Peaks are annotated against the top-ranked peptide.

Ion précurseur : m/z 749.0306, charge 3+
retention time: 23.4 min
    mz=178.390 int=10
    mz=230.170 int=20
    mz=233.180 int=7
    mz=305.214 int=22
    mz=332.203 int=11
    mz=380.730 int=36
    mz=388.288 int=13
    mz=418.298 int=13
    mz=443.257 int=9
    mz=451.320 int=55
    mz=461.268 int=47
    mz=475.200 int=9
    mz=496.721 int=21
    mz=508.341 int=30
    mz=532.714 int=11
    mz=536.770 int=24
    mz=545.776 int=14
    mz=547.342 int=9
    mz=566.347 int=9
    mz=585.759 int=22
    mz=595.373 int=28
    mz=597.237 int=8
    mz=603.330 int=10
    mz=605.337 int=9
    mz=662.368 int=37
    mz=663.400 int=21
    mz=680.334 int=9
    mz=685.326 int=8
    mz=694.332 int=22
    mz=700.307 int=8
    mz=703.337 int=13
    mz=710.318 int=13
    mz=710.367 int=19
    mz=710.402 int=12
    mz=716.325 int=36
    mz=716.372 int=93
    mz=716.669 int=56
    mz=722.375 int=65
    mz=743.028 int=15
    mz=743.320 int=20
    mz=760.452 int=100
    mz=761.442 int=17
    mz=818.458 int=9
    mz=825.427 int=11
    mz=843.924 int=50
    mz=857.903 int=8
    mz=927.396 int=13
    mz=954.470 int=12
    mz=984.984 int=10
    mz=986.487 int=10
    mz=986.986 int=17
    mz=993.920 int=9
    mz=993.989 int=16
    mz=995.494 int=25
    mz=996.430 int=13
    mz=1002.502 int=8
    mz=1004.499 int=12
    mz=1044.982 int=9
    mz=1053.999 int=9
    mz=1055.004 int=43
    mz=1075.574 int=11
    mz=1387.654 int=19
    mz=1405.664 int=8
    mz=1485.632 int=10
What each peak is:
y_1 +K(tmtpro)	451.320
y_2 +D	566.347
y_3 +P	663.400
y_3²⁺	332.203
y_4 +P	760.452
y_4²⁺	380.730
y_6 +WE	1075.574
y_11²⁺	843.924
b_7²⁺	585.759
b_9 +WE	1485.632
b_9²⁺	743.320
b_2-H3PO4	461.268
b_7-H3PO4²⁺	536.770
b_9-H3PO4	1387.654
b_9-H3PO4²⁺	694.332
precursor-H3PO4³⁺	716.372
precursor-H2O³⁺	743.028
intact tag	305.214
Likeliest peptide: (tmtpro)-SS(ph)PERNDWEPPDK(tmtpro) [0.90]; alternatively (tmtpro)-S(ph)SPERNDWEPPDK(tmtpro) [0.05]
The peaks do not settle the modification site.
Modified residues: a TMTpro tag on the N-terminus, phosphorylation on S2 and a TMTpro tag on K13
Formula: C82[13C]14H148N21[15N]4O34P
Monoisotopic mass: 2244.0709 Da
Backbone bonds with an ion: 6 of 12
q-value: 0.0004
Protein match: Sorbin and SH3 domain containing 1 (Sorbs1, A0A286YCI8)
Order not fixed by the main ion series: S1-S2, P3-D7, W8-E9

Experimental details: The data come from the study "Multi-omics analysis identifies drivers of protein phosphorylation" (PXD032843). The sample was obtained from Mus musculus. Recorded for this sample: strain: Collaborative Cross strains (mixed in multiplex); material: kidney; treatment: fasted 6 hours; extract: Fe-NTA phosphopeptide enrichment; multiplexed samples: male and female mice of 58 Collaborative Cross strains plus pooled reference. Proteolysis was carried out with trypsin. Fragmentation was carried out by HCD.